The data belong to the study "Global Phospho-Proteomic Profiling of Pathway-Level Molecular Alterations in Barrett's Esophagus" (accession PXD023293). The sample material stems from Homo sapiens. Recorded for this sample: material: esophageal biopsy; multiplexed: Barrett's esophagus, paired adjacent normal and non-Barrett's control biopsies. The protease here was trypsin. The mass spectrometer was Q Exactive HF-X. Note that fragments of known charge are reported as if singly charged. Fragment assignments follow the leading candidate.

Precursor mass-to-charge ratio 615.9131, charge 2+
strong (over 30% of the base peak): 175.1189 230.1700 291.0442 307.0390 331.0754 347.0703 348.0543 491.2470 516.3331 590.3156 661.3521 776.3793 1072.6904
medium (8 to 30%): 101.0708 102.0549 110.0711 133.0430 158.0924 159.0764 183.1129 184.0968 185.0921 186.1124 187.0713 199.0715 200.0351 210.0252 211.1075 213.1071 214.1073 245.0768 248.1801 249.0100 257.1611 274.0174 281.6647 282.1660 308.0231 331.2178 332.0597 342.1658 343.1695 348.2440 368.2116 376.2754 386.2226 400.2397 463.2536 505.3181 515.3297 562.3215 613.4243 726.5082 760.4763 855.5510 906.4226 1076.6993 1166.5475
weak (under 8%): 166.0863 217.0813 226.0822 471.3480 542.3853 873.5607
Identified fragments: 376.2754 is y1 +K[+229.1629], 505.3181 is y2 +E, 760.4763 is y5 +AAL, 873.5607 is y6 +L, 471.3480 is b2 +K[+229.1629]L, 542.3853 is b3 +A, 613.4243 is b4 +A, 726.5082 is b5 +L, 855.5510 is b6 +E, 102.0549 is E immonium, 230.1700 is intact tag
Ranking:
1. K[+229.1629]LAALEK[+229.1629] (prob. 70%)
2. [+229.1629]-KLAALEK[+229.1629] (prob. 5%)
3. other (prob. 25%)
Positional isomers that this scan does not fully resolve.
Observed mass: 1229.812 Da